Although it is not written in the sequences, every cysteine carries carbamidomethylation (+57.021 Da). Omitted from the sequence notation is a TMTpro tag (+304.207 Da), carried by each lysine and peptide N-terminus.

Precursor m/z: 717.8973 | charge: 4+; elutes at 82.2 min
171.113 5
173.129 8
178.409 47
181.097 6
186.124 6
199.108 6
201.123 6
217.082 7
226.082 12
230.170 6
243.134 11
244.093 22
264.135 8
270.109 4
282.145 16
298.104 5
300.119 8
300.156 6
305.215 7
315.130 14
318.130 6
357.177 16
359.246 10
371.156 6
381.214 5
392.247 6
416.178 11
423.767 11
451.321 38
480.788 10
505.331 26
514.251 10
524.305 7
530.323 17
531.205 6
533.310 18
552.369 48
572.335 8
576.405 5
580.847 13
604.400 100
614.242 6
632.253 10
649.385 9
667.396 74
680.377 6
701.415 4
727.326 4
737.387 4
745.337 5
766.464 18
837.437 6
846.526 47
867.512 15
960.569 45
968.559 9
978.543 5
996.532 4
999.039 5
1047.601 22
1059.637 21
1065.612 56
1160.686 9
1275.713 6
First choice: SLVLENVTDTAQDIPTTVDTK, probability 99%
Mods: only the fixed ones
Molecular formula: C112[13C]14H212N26[15N]4O44
Calculated monoisotopic mass: 2867.5625 Da
Share of listed intensity explained: 79%
Protein: Beta/gamma crystallin domain-containing protein 1 (CRYBG1, Q9Y4K1)
What each peak is:
m/z 171.113: PT-CO internal
m/z 173.129: VT-CO internal
m/z 181.097: PT-H2O internal
m/z 199.108: PT internal
m/z 201.123: VT internal
m/z 217.082: TD internal
m/z 226.082: EN-H2O internal
m/z 243.134: LE internal
m/z 244.093: EN internal
m/z 282.145: PTT-H2O internal
m/z 300.119: TDT-H2O internal
m/z 300.156: PTT internal
m/z 305.215: tag ion
m/z 315.130: AQD internal
m/z 318.130: TDT internal
m/z 357.177: LEN internal
m/z 392.247: b1
m/z 416.178: DTAQ internal
m/z 451.321: y1
m/z 505.331: b2
m/z 514.251: PTTVD internal
m/z 524.305: y7-H2O++
m/z 533.310: y7++
m/z 552.369: y2
m/z 576.405: a3
m/z 580.847: y8-H2O++
m/z 604.400: b3
m/z 649.385: y3-H2O
m/z 667.396: y3
m/z 766.464: y4
m/z 846.526: b5
m/z 867.512: y5
m/z 960.569: b6
m/z 968.559: y6
m/z 1047.601: y7-H2O
m/z 1059.637: b7
m/z 1065.612: y7
m/z 1160.686: b8
m/z 1275.713: b9

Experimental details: Derived from Homo sapiens. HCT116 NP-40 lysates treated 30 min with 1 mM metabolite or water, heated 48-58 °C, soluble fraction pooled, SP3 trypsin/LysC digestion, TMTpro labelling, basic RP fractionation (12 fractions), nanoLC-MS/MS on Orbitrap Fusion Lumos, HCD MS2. Conditions of this sample: strain: HCT116; material: cell lysate; extract: soluble fraction after 48-58 °C heat gradient; multiplexed treatments: water control, O-acetyl-ADP-ribose, ADP-ribose, nicotinamide, NAD, AMP (1 mM each). The sample was digested using trypsin. Setup: Orbitrap Fusion Lumos, HCD.